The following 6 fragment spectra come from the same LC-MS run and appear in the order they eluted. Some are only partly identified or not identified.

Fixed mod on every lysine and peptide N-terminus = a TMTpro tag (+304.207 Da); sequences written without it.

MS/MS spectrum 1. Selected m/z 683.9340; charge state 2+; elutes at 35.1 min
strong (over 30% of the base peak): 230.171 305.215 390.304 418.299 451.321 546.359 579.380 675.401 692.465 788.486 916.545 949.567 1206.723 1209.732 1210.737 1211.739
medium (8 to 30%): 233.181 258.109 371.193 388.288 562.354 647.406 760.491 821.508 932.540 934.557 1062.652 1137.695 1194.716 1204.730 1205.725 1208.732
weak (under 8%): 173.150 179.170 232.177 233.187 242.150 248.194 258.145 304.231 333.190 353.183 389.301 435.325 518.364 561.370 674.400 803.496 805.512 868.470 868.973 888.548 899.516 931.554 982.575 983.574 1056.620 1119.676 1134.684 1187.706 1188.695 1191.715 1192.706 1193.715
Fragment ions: 451.321 [y1], 579.380 [y2], 692.465 [y3], 821.508 [y4], 546.359 [b3], 675.401 [b4], 788.486 [b5], 916.545 [b6], 561.370 [y2-H2O], 562.354 [y2-NH3], 803.496 [y4-H2O], 899.516 [b6-NH3], 518.364 [a3], 647.406 [a4], 760.491 [a5], 888.548 [a6], 353.183 [internal ELQ-H2O], 371.193 [internal ELQ], 305.215 [tag ion]
Putative peptide: VAAELQK, 0.25

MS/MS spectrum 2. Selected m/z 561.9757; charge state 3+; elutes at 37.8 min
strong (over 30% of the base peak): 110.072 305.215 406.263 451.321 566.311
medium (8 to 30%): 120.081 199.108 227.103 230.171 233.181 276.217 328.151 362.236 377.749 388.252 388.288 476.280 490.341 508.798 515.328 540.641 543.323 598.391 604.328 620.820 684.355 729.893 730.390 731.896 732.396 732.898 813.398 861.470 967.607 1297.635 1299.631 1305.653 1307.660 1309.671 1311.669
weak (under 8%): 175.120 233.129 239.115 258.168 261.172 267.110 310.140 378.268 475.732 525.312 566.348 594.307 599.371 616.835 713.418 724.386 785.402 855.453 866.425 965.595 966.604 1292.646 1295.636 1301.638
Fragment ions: 451.321 [y1], 598.391 [y2], 377.749 [y3^2+], 508.798 [y5^2+], 566.311 [y6^2+], 616.835 [y7^2+], 604.328 [b3-CH4SO], 866.425 [b5-CH4SO], 540.641 [p-CH4SO^3+], 120.081 [imm F], 305.215 [tag ion]
Putative peptide: M[Oxidation]TDFDRFK, 0.85
Matched intensity: 24%
Bond coverage: 6 of 7

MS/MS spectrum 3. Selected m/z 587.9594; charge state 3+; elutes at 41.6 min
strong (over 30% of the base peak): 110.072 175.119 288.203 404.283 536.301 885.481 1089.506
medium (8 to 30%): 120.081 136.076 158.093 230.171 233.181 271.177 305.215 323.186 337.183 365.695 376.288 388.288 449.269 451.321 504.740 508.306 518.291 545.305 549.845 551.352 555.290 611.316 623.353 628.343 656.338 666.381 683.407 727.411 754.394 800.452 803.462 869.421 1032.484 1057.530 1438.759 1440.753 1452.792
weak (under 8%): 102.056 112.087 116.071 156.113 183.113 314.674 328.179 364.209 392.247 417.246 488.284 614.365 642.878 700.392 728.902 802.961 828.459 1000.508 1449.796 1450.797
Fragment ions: 175.119 [y1], 288.203 [y2], 623.353 [y5], 754.394 [y6], 869.421 [y7], 1032.484 [y8], 1089.506 [y9], 392.247 [b1], 449.269 [b2], 536.301 [b3], 337.183 [b4^2+], 365.695 [b5^2+], 504.740 [b7^2+], 158.093 [y1-NH3], 271.177 [y2-NH3], 518.291 [b3-H2O], 328.179 [b4-H2O^2+], 508.306 [a3], 110.072 [imm H], 112.087 [imm R-NH3], 120.081 [imm F], 136.076 [imm Y], 305.215 [tag ion]
Putative peptide: SGSHGYDMSTFIR, 0.99
Matched intensity: 55%
Bond coverage: 10 of 12
Species: Mus musculus

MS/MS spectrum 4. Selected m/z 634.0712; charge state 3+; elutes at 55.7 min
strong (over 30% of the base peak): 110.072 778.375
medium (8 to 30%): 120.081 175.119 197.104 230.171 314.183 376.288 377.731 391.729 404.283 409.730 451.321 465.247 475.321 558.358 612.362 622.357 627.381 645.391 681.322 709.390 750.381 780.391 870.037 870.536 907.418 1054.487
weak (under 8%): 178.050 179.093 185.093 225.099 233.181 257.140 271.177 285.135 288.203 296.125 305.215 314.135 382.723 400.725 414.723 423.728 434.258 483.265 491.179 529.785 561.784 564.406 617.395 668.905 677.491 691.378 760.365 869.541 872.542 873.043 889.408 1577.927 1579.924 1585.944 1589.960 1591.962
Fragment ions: 451.321 [y1], 564.406 [y2], 677.491 [y3], 434.258 [b1], 612.362 [b5^2+], 668.905 [b6^2+], 305.215 [tag ion]
Putative peptide: EKVEELIK, 0.90
Matched intensity: 8%
Bond coverage: 4 of 7
Species: Mus musculus

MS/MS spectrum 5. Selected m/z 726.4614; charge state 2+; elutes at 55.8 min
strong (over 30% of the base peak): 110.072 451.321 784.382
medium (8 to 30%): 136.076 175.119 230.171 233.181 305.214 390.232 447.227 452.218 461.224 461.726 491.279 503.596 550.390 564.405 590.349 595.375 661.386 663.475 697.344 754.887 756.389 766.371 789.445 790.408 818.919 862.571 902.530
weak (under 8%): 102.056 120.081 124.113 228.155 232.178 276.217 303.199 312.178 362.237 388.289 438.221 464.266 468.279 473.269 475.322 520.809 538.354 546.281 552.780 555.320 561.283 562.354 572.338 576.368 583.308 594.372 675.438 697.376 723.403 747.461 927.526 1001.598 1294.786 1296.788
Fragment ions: 451.321 [y1], 550.390 [y2], 663.475 [y3], 862.571 [y5], 590.349 [b3], 661.386 [b4], 789.445 [b5], 902.530 [b6], 1001.598 [b7], 572.338 [b3-H2O], 562.354 [a3], 102.056 [imm E], 305.214 [tag ion]
Putative peptide: EVGAQLVK, 0.60; else EGVAQLVK, 0.05
These differ by one swap of neighbours.

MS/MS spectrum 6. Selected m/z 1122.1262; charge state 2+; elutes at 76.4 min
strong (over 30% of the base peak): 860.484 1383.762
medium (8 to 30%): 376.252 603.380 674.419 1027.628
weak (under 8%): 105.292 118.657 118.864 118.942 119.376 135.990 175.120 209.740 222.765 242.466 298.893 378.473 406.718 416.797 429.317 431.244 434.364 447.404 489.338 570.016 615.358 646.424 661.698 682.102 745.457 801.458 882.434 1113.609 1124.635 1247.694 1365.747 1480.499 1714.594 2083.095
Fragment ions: 175.120 [y1], 615.358 [y5], 801.458 [y7], 1027.628 [y9], 1383.762 [y13], 376.252 [b1], 489.338 [b2], 603.380 [b3], 674.419 [b4], 745.457 [b5], 860.484 [b6], 1124.635 [y10-H2O], 1365.747 [y13-H2O], 646.424 [a4], 1113.609 [p-NH3^2+]
Putative peptide: ALNAADPGSDLLSVQALQR, 0.98
Matched intensity: 79%
Bond coverage: 10 of 18
Species: Mus musculus

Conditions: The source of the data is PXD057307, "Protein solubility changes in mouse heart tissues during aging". Organism: Mus musculus. Recorded for this sample: material: heart tissue; fraction: 40. The peptides come from proteins digested with trypsin. Fragment spectra were generated by HCD and measured on Q Exactive HF.